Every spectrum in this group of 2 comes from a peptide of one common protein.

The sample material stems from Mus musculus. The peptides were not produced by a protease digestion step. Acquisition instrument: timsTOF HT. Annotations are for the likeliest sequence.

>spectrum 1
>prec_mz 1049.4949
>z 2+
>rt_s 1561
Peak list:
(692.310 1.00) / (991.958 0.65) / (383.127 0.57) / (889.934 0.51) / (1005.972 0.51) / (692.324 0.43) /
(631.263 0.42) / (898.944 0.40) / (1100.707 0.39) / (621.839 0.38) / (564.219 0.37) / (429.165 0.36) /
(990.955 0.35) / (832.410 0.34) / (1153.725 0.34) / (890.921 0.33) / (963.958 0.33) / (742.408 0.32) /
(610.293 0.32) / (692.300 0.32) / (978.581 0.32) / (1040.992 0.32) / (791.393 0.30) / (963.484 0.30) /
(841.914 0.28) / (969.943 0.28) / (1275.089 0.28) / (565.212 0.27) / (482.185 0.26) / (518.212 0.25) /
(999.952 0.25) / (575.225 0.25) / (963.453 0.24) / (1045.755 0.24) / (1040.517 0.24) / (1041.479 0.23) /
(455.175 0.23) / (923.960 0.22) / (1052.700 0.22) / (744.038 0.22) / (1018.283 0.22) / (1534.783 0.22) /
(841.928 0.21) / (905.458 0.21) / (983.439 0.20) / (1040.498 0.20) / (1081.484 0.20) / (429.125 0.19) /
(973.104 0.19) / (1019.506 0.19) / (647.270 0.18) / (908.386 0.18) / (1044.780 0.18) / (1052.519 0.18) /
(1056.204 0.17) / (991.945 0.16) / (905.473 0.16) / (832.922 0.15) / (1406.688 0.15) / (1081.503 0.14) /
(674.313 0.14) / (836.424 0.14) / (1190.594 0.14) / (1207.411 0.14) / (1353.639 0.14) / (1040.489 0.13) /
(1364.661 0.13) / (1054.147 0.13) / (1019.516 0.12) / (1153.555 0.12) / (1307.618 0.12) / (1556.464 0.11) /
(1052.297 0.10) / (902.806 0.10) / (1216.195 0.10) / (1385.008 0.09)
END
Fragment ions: y5+ at 564.219, y6+ at 692.310, y7+ at 791.393, y11+ at 1190.594, y16++ at 898.944, y17++ at 963.453, b5+ at 518.212, b8+ at 908.386, b12+ at 1307.618, b13+ at 1406.688, b14+ at 1534.783, b15++ at 832.410, b16++ at 889.934, b18++ at 990.955, y6-H2O+ at 674.313, y15-NH3++ at 832.922, b6-H2O+ at 647.270, p-H2O++ at 1040.489, p-NH3++ at 1040.992, y17++ isotope at 963.958
Suggested sequence: ATEDTFKDTANLVKEDSDV (prob. 0.99)

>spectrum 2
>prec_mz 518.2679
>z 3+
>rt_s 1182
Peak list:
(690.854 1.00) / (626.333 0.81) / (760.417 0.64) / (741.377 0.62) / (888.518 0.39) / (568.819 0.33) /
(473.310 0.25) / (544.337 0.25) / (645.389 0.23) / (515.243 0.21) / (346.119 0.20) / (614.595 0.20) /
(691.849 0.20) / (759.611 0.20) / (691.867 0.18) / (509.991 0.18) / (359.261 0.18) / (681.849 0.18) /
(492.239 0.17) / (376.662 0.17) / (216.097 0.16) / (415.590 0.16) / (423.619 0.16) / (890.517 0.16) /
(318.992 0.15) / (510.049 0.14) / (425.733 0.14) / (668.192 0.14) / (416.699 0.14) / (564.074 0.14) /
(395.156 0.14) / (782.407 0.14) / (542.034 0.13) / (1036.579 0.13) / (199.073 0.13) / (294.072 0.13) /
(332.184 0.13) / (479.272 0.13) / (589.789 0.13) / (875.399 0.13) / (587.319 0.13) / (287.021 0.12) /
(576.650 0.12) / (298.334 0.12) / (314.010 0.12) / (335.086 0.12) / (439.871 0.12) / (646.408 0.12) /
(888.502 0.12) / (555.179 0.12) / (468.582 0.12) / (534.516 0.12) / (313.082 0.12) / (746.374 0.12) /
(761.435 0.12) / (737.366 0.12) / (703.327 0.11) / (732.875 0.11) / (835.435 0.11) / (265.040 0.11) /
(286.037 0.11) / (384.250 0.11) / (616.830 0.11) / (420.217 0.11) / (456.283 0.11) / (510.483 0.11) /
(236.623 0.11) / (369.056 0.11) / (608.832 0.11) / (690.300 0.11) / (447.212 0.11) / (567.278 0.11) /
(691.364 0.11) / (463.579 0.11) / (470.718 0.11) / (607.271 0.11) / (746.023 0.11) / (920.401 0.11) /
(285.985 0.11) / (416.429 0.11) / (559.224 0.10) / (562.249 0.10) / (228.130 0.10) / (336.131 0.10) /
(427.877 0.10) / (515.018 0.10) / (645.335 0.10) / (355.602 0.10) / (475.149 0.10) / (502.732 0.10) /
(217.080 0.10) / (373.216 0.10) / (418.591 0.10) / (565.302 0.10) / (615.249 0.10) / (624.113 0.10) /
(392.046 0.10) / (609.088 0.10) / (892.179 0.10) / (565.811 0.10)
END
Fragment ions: y3+ at 359.261, y4+ at 473.310, y5+ at 544.337, y6+ at 645.389, y7+ at 760.417, y8+ at 888.518, y10++ at 568.819, y11++ at 626.333, y12++ at 690.854, y13++ at 741.377, y4-NH3+ at 456.283, y12-H2O++ at 681.849, y13-NH3++ at 732.875
Suggested sequence: ATEDTFKDTANLVK (prob. 0.99)

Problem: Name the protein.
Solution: Low-density lipoprotein receptor-related protein 2 (Lrp2, A2ARV4).